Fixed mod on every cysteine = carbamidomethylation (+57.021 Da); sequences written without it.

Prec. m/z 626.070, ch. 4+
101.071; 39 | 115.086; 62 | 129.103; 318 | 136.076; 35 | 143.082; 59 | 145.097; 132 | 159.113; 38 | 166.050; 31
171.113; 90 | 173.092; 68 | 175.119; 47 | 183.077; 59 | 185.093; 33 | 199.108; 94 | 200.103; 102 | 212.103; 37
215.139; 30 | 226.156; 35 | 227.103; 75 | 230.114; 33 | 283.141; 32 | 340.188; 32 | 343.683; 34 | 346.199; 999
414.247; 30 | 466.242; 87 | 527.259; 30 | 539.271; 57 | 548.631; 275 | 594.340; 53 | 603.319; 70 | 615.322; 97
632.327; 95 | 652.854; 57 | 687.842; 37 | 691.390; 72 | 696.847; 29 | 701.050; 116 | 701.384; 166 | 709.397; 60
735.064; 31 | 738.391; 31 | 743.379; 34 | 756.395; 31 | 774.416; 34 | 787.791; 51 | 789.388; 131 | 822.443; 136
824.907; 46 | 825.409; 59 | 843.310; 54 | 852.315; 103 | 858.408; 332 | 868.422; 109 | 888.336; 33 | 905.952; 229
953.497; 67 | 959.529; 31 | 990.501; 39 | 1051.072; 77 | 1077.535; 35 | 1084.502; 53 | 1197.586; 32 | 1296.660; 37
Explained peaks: 175.119 is y1 +R, 466.242 is y3 +QY, 594.340 is y4 +K, 691.390 is y5 +P, 346.199 is y5^2+, 990.501 is y8 +PSD, 1077.535 is y9 +S, 539.271 is y9^2+, 603.319 is y10^2+ +K, 652.854 is y11^2+ +V, 709.397 is y12^2+ +I, 822.443 is y14^2+ +PE, 548.631 is y14^3+, 414.247 is b4, 615.322 is b6 +SN, 343.683 is b7^2+ +A, 743.379 is b8 +G, 858.408 is b9 +D, 1084.502 is b11 +PE, 1197.586 is b12 +I, 1296.660 is b13 +V, 756.395 is b15^2+ +KS, 905.952 is b18^2+ +PSD, 789.388 is y6-NH3, 185.093 is internal SP, 199.108 is internal PE-CO, 226.156 is internal PK, 227.103 is internal PE, 340.188 is internal PEI, 101.071 is immonium Q, 136.076 is immonium Y
Best hit: RGSLSNAGDPEIVKSPSDPKQYR (very likely, 90%)
Modified residues: none
Molecular formula: C106H173N33O37
Bonds covered: 14 of 22
Protein's organism: Homo sapiens
Neutral mass: 2500.251 Da
Residues whose order the peaks leave open: R1-L4, S5-N6, P10-E11, P16-D18, Q21-Y22

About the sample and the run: The biological material was derived from Homo sapiens. Experimental condition: strain: K562; material: cytoplasmic fraction; extract: total protein; method: nanoLC-MS/MS Q Exactive Plus, data-dependent; fraction: unfractionated. The digest was prepared with trypsin. Which fragmentation method? HCD.